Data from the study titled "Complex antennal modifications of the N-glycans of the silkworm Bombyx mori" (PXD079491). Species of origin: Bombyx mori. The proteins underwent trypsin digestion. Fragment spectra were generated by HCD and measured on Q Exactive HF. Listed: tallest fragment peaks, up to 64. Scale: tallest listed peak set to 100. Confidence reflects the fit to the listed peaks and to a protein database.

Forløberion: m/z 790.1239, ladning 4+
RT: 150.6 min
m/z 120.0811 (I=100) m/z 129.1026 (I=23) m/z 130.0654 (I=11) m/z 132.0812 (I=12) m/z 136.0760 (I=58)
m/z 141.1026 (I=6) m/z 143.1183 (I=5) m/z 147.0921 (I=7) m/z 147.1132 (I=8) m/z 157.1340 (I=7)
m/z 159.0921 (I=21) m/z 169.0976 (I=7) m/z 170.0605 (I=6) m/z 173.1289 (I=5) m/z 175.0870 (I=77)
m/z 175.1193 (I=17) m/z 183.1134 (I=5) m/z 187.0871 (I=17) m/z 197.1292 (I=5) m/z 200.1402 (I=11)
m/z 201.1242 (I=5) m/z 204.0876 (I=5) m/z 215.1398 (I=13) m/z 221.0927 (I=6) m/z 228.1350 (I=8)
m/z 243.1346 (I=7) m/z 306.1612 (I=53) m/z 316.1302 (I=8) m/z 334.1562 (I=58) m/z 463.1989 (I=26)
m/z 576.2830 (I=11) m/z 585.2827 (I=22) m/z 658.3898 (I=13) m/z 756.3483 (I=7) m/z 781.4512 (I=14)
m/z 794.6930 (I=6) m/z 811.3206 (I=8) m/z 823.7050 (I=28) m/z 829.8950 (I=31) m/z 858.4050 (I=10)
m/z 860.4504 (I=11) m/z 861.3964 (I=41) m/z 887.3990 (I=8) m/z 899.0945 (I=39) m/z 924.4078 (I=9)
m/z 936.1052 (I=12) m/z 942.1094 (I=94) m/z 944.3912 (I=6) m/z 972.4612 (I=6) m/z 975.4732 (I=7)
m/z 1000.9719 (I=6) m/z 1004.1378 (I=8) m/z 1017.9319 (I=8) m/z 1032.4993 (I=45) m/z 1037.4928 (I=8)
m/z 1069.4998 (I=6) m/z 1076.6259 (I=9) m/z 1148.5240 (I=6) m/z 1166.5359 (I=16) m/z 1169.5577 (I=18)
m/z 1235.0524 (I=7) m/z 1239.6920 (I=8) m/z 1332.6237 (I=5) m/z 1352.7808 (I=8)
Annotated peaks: 120.08 -> Imm-F; 136.08 -> Imm-Y; 159.09 -> Imm-W; 173.13 -> int(IS-CO); 175.12 -> y1; 183.11 -> int(IS-H2O); 201.12 -> int(IS); 215.14 -> int(EI-CO); 243.13 -> int(EI); 306.16 -> a2; 316.13 -> int(WE); 334.16 -> b2; 463.20 -> b3; 576.28 -> b4; 585.28 -> y10(2+); 658.39 -> y5; 756.35 -> y20(3+); 794.69 -> y21(3+); 823.71 -> y22(3+); 829.90 -> y15(2+); 860.45 -> y7; 861.40 -> y23(3+); 899.09 -> y24(3+); 942.11 -> y25(3+); 972.46 -> y18(2+); 975.47 -> y8; 1004.14 -> y26(3+); 1032.50 -> y9; 1069.50 -> y19(2+); 1169.56 -> y10; 1235.05 -> y22(2+); 1332.62 -> y11
Peptide: FWEIISDEH[+57.0215]GIDPTGAYHGDSDLQLER
Match probability: 0.55
Runners-up: FWEIISDEHGID[+57.0215]PTGAYHGDSDLQLER, probability 0.10
The peaks do not settle the modification site.
Precursor neutral mass: 3156.466 Da